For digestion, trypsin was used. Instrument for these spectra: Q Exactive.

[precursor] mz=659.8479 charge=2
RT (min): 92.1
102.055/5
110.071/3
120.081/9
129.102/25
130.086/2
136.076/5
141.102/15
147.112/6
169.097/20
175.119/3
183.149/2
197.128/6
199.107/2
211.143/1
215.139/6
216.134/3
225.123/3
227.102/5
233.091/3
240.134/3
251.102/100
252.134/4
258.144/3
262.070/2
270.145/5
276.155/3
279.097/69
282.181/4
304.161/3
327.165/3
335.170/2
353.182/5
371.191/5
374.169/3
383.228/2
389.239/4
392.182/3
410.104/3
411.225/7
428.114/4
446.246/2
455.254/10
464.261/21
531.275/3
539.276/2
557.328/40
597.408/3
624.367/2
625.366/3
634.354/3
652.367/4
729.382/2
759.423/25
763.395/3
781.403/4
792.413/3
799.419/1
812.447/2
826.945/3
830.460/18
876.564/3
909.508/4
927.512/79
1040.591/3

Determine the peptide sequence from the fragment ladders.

The precursor, m/z 659.8479 with charge state 2+, has neutral mass 1317.681 Da.

y series, C-terminal end first, starting from the mass of water plus a proton (19.018):
y1 147.112: +128.094 = K
y2 276.155: +129.043 = E
y3 389.239: +113.084 = L/I
y5 557.328: +168.089 = tentatively A + P, order unknown
y7 759.423: +202.095 = tentatively A + M, or C + V, or T + T, order unknown
y8 830.460: +71.037 = A
y9 927.512: +97.052 = P
y10 1040.591: +113.079 = L/I
The gap from the last y ion to the whole peptide (MH+) is 278.10, which corresponds to tentatively D + Y, or F + M, order unknown

Reading the b ions from the N-terminus, with a proton (1.007) as the start:
b2 279.097: +278.090 = tentatively D + Y, or F + M, or M + M(+15.99), order unknown
b3 392.182: +113.085 = L/I

Partial sequence: <gap 278.090>LPA<gap 202.095><gap 168.089>LEK. Read L as L or I.

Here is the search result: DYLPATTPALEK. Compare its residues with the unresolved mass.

278.090 = DY (calculated 278.090)
202.095 = TT (calculated 202.095)
168.089 = PA (calculated 168.090)
Whole peptide: calculated 1317.682 Da, measured 1317.681.

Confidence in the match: 99%
Fragment ions:
251.102 a2
927.512 y9
279.097 b2
557.328 y5
759.423 y7
129.102 y1-H2O
464.261 y9²⁺
169.097 int. PA
830.460 y8
141.102 int. PA-CO
455.254 y9-H2O²⁺
411.225 int. PALE
147.112 y1
102.055 imm(E)
136.076 imm(Y)
270.145 int. PAT
371.191 int. PATT
389.239 y3
909.508 y9-H2O
282.181 int. LPA
252.134 int. PAT-H2O
276.155 y2
374.169 b3-H2O
258.144 y2-H2O
1040.591 y10
392.182 b3
130.086 y1-NH3
199.107 int. TP
383.228 int. LPAT
812.447 y8-H2O
183.149 int. LP-CO
211.143 int. LP